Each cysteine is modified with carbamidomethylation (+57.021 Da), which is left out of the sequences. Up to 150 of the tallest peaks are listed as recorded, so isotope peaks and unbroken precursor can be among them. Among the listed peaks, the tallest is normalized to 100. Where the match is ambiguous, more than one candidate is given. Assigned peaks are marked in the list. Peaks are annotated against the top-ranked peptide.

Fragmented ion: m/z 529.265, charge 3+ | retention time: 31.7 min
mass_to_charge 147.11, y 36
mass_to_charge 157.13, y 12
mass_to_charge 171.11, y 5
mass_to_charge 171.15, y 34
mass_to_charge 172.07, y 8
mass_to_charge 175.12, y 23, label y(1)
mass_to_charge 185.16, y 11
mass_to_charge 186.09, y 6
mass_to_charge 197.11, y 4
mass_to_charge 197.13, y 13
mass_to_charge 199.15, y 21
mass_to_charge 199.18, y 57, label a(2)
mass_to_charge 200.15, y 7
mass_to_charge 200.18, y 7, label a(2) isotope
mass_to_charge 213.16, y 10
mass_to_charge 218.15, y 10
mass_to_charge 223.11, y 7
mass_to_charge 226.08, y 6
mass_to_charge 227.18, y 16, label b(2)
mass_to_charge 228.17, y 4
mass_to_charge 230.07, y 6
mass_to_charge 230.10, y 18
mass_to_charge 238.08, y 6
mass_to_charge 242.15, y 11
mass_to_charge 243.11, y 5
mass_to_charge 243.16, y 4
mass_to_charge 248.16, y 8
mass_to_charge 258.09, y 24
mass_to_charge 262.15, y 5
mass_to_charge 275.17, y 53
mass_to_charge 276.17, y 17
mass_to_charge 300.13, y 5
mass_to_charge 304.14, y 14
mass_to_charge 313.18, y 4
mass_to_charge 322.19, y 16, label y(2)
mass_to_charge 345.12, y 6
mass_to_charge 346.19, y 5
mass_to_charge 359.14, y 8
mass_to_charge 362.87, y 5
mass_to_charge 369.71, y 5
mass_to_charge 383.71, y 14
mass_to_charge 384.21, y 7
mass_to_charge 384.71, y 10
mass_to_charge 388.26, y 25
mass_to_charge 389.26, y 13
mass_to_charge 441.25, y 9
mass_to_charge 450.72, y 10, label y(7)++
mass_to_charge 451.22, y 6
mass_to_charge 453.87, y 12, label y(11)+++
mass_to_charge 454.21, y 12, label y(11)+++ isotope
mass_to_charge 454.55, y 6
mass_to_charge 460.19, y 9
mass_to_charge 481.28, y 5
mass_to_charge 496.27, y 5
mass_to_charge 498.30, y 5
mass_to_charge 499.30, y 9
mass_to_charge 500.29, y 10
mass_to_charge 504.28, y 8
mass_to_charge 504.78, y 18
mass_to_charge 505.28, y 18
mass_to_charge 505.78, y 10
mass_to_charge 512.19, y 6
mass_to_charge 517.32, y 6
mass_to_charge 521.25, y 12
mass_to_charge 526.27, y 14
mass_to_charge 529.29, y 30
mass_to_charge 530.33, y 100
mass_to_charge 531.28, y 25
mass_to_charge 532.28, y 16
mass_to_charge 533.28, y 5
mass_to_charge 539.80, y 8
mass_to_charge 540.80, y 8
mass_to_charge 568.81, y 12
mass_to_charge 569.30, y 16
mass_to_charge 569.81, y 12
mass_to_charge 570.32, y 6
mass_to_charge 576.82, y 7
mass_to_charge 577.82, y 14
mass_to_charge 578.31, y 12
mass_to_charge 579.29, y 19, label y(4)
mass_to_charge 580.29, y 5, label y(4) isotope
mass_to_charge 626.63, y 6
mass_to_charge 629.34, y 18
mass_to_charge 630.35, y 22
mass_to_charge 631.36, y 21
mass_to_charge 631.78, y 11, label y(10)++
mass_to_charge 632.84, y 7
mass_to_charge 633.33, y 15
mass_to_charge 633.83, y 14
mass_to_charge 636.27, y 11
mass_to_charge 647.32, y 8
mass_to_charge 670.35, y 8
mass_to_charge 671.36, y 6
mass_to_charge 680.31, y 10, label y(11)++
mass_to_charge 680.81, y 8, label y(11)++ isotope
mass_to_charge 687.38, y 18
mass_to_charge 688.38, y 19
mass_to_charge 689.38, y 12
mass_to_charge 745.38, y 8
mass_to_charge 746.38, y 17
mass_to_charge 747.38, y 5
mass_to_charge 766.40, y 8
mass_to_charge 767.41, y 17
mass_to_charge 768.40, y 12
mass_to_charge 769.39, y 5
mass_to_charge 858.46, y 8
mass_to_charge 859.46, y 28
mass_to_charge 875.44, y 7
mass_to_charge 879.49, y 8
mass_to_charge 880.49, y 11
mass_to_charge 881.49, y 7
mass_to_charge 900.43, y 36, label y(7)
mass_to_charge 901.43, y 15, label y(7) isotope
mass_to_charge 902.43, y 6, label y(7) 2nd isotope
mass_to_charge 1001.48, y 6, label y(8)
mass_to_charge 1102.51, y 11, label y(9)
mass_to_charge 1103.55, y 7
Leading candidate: LLPCTTPSHQEFR
P(correct): 0.99
Monoisotopic mass: 1584.7719 Da | Bonds covered: 8 of 12 | Protein match: FRAS1-related extracellular matrix protein 2 (FREM2, F1MFH3) | Precursor neutral mass: 1584.773 Da | Stretches of unproven order: P7-H9, Q10-E11

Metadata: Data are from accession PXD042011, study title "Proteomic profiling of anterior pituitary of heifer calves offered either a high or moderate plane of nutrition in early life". This one is from Bos taurus. Sample conditions: material: anterior pituitary; time: 21 weeks of age. Digested with trypsin. Data were collected with HCD fragmentation on Q Exactive HF.